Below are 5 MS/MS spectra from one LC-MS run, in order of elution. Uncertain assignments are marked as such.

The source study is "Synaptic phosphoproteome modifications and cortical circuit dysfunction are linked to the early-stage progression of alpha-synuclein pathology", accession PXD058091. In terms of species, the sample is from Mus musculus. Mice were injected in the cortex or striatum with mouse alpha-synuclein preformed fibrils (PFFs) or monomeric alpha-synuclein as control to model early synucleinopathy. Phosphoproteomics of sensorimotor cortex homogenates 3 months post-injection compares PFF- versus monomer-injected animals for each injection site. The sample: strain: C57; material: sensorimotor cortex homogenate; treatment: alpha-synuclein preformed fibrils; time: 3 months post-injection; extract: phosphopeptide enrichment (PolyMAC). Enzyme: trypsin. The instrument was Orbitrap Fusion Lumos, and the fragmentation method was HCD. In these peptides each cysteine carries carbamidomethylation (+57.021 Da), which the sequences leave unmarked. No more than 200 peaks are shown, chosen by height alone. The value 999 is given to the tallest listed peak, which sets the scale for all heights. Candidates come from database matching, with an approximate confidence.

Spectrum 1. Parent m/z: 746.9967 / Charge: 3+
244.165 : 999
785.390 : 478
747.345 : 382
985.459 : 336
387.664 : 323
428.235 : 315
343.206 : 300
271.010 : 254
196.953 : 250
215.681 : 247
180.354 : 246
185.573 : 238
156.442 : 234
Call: ATTDNS[Phospho]PSSKAEDGPAKEEPK - weak, 45%; or AT[Phospho]TDNSPSSKAEDGPAKEEPK - very weak, 10%; or ATT[Phospho]DNSPSSKAEDGPAKEEPK - very weak, 5%; or other - weak, 40%
Too few site-determining ions to place the modification firmly.
Ion assignments for the leading candidate: 244.17 (y2); 785.39 (y15^2); 428.24 (y8^2)

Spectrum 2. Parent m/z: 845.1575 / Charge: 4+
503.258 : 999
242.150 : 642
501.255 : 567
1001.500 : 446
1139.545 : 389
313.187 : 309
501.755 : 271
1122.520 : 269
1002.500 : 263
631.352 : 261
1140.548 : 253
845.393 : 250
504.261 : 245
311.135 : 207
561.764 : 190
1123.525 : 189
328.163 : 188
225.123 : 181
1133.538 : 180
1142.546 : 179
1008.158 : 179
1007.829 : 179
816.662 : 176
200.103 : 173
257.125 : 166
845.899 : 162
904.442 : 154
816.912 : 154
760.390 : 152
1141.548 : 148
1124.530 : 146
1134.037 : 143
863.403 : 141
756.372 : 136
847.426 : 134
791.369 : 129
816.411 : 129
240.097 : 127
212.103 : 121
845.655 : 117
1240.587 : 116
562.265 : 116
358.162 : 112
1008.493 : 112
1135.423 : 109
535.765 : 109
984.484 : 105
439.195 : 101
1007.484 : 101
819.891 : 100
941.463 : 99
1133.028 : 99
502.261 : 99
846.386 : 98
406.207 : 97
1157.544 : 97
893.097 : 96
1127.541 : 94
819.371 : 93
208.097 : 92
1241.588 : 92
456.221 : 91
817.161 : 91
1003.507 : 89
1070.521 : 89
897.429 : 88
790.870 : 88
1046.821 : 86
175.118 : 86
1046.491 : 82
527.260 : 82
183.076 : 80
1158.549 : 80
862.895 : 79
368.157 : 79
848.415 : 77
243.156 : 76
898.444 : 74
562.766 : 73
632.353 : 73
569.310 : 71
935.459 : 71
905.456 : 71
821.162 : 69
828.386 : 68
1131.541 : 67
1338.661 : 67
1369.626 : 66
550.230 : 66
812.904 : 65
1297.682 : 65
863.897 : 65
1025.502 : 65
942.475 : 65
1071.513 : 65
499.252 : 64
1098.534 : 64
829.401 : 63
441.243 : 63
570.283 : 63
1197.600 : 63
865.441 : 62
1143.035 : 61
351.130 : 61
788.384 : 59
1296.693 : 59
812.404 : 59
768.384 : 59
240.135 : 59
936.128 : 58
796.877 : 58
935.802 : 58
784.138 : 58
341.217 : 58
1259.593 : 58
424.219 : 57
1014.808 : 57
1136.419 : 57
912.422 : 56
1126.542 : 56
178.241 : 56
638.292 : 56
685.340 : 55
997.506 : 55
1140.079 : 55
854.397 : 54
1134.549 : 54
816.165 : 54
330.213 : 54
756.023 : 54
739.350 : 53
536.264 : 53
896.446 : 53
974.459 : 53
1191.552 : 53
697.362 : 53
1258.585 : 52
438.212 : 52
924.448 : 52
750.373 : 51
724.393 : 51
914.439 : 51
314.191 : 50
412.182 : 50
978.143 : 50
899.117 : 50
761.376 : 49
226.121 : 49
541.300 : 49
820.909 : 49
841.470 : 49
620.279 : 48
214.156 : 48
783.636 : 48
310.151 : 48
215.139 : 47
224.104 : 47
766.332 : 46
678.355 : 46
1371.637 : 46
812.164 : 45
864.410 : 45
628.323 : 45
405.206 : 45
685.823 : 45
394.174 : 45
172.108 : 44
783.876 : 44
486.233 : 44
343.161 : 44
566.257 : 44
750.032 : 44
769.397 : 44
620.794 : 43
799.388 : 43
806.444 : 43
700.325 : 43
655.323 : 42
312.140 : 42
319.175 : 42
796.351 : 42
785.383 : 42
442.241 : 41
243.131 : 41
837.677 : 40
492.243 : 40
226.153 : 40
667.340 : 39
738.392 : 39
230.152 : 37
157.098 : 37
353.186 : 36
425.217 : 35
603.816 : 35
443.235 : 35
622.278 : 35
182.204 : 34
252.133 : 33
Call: IQAQQQATKPSKEVSGPNETSS[Phospho]PGSEKPSGSR - strong, 85%; or other - very weak, 15%
Ion assignments: 503.26 (y5); 242.15 (b2); 501.26 (y10^2); 1001.50 (y10); 313.19 (b3); 501.76 (y10^2 iso1); 1002.50 (y10 iso1); 631.35 (y6); 504.26 (y5 iso1); 328.16 (int QAQ); 225.12 (b2-NH3); 904.44 (y9); 760.39 (y7); 847.43 (y8); 535.77 (y11-H3PO4^2); 984.48 (y10-NH3); 502.26 (y10^2 iso2); 406.21 (y4); 1157.54 (y12-H3PO4); 456.22 (int QAQQ); 1003.51 (y10 iso2); 1070.52 (y11-H3PO4); 175.12 (y1); 1158.55 (y12-H3PO4 iso1); 243.16 (b2 iso1); 632.35 (y6 iso1); 569.31 (b5); 828.39 (y17-H3PO4^2); 499.25 (int PGSEK); 441.24 (b4); 1259.59 (y13-H3PO4 iso1); 424.22 (y8^2); 1126.54 (precursor^3); 1140.08 (b22-H3PO4^2); 536.26 (y11-H3PO4^2 iso1); 697.36 (b6); 1258.59 (y13-H3PO4); 314.19 (b3 iso1); 541.30 (int PSKEV); 214.16 (a2); 486.23 (y5-NH3); 319.18 (y3); 243.13 (y5-H2O^2); 492.24 (y10-H2O^2); 252.13 (y5^2)

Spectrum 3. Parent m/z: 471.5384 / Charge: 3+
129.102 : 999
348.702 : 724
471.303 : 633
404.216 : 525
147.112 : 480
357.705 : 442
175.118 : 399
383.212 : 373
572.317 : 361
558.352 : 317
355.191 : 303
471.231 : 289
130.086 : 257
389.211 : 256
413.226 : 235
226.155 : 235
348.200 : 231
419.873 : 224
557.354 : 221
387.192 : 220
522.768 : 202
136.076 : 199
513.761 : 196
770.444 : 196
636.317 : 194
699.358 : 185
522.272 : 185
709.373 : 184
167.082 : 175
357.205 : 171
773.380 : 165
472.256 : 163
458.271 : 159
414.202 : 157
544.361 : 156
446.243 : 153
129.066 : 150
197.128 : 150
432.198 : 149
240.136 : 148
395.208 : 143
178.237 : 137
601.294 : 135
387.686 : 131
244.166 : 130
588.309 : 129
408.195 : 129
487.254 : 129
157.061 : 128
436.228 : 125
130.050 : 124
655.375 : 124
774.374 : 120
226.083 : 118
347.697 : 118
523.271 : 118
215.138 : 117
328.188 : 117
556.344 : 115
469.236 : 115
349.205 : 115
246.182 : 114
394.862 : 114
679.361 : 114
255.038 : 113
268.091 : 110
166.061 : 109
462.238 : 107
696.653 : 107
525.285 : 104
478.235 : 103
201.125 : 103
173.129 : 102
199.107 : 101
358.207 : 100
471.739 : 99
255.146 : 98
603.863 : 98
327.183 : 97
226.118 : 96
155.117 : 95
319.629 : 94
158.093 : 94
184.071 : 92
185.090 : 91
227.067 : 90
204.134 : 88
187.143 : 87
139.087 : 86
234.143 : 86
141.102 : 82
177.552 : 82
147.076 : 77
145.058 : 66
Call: GGS[Phospho]SASLHNSLM[Oxidation]R - weak, 50%; or GGSS[Phospho]ASLHNSLM[Oxidation]R - very weak, 35%; or other - very weak, 15%
Too few site-determining ions to place the modification firmly.
Ion assignments for the leading candidate: 175.12 (y1); 572.32 (y5-CH4SO); 355.19 (y6-CH4SO^2); 387.19 (y6^2); 522.77 (y9^2); 513.76 (y9-H2O^2); 636.32 (y5); 522.27 (y4); 709.37 (y6-CH4SO); 773.38 (y6); 458.27 (y4-CH4SO); 487.25 (y8^2); 523.27 (y9^2 iso1); 478.24 (y8-H2O^2); 158.09 (y1-NH3); 184.07 (b3-H3PO4)

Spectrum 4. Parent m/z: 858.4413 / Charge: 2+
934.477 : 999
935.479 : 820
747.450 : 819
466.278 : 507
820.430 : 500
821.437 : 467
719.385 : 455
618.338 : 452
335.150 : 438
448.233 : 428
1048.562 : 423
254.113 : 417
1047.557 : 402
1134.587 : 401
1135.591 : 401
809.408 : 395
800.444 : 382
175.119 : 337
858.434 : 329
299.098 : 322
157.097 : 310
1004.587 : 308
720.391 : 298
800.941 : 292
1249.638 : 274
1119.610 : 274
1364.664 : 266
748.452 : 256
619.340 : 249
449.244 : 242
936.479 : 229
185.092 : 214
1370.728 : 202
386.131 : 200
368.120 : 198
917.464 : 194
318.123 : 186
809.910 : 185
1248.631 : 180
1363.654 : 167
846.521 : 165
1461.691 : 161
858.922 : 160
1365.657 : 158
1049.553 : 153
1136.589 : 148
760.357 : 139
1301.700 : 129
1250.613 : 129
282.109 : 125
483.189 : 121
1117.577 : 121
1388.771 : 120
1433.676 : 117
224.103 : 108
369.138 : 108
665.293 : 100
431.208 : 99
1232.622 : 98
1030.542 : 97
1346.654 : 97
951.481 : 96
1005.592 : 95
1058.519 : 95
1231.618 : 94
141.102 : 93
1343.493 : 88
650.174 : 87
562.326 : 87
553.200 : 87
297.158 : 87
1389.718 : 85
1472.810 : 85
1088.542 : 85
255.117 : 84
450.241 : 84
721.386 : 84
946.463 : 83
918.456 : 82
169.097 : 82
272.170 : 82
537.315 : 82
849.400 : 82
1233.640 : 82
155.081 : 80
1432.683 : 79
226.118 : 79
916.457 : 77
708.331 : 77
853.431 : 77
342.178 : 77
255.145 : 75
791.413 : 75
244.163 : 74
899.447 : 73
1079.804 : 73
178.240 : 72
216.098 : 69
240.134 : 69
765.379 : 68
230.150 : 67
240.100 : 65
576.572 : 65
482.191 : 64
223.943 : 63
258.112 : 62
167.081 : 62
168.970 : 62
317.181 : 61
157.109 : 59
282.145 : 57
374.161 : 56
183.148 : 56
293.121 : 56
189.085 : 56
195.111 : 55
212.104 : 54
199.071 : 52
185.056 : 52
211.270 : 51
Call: KTSS[Phospho]LDSAVPIAPPPR - strong, 90%; or KTS[Phospho]SLDSAVPIAPPPR - very weak, 5%
Too few site-determining ions to place the modification firmly.
Ion assignments for the leading candidate: 747.45 (y7); 466.28 (y4); 175.12 (y1); 858.43 (precursor^2); 1004.59 (y10); 1119.61 (y11); 748.45 (y7 iso1); 449.24 (y4-NH3); 368.12 (int SS[Phospho]L); 846.52 (y8); 1250.61 (b12); 1005.59 (y10 iso1); 272.17 (y2); 537.32 (y5); 255.15 (y2-NH3); 230.15 (b2); 317.18 (b3); 157.11 (y1-H2O)

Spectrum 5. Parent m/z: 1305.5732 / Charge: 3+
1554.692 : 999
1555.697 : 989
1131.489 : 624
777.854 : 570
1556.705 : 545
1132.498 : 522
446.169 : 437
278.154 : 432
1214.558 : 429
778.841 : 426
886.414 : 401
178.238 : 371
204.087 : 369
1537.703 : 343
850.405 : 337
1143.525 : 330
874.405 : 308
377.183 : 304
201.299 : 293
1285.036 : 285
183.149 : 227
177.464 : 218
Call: ELSSGQDVAHS[Phospho]PQESALCGLDVPGGEAAADGGHCLSQK - very weak, 35%; or ELSS[Phospho]GQDVAHSPQESALCGLDVPGGEAAADGGHCLSQK - very weak, 10%; or ELSSGQDVAHSPQES[Phospho]ALCGLDVPGGEAAADGGHCLSQK - very weak, 5%; or ELS[Phospho]SGQDVAHSPQESALCGLDVPGGEAAADGGHCLSQK - very weak, 5%; or other - weak, 45%
Too few site-determining ions to place the modification firmly.
Ion assignments for the leading candidate: 1554.69 (y16); 1555.70 (y16 iso1); 1131.49 (b21^2); 777.85 (y16^2); 1556.71 (y16 iso2); 446.17 (int CGLD); 1214.56 (y12); 886.41 (y8); 1143.53 (y11)